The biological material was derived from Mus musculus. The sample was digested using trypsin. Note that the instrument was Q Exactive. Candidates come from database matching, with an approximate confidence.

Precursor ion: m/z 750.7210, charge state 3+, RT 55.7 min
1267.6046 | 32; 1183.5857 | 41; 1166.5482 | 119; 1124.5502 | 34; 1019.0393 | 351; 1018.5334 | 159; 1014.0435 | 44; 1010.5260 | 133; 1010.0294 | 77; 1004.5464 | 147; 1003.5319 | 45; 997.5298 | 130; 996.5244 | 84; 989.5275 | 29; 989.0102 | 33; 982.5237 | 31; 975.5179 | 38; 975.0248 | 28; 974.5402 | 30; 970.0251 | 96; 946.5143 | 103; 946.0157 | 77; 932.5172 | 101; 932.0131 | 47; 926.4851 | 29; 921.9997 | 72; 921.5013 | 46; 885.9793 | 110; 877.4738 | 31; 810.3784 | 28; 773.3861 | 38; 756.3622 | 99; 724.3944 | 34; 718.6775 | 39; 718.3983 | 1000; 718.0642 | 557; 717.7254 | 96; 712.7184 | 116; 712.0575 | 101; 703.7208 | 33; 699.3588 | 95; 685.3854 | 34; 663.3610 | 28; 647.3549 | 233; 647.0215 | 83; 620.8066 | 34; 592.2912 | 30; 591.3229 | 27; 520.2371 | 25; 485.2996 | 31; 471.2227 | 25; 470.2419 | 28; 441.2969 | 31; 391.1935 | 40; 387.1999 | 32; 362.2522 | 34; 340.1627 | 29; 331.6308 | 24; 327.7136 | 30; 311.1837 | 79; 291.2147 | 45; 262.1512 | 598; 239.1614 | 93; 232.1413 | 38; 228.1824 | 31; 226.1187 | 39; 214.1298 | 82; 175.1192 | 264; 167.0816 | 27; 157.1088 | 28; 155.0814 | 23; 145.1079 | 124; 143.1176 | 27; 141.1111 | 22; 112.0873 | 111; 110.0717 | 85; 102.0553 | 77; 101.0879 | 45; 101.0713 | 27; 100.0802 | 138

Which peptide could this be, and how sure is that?
(itraq4)-S(ph)PAK(itraq4)TITPQNAPREESR
How sure: 99%
Lower-ranked matches: -

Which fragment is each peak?
- 175.1192: y1
- 262.1512: y2
- 391.1935: y3
- 520.2371: y4
- 773.3861: y6
- 387.1999: y6++
- 1183.5857: y10
- 592.2912: y10++
- 699.3588: y12++
- 885.9793: y14++
- 921.5013: y15++
- 970.0251: y16++
- 647.0215: y16+++
- 157.1088: y1-H2O
- 756.3622: y6-NH3
- 471.2227: y8-NH3++
- 1166.5482: y10-NH3
- 1267.6046: y11-NH3
- 877.4738: y14-NH3++
- 311.1837: b2-H3PO4
- 327.7136: b4-H3PO4++
- 485.2996: b7-H3PO4++
- 946.0157: b15-H3PO4++
- 989.5275: b16-H3PO4++
- 718.0642: p-H3PO4+++
- 340.1627: PQN internal
- 441.2969: PAK(itraq4) internal
- 101.0713: Q immonium
- 102.0553: E immonium
- 112.0873: R-NH3 immonium
- 145.1079: tag ion
- 718.3983: p-H3PO4+++ iso1
- 921.9997: y15++ iso1
- 946.5143: b15-H3PO4++ iso1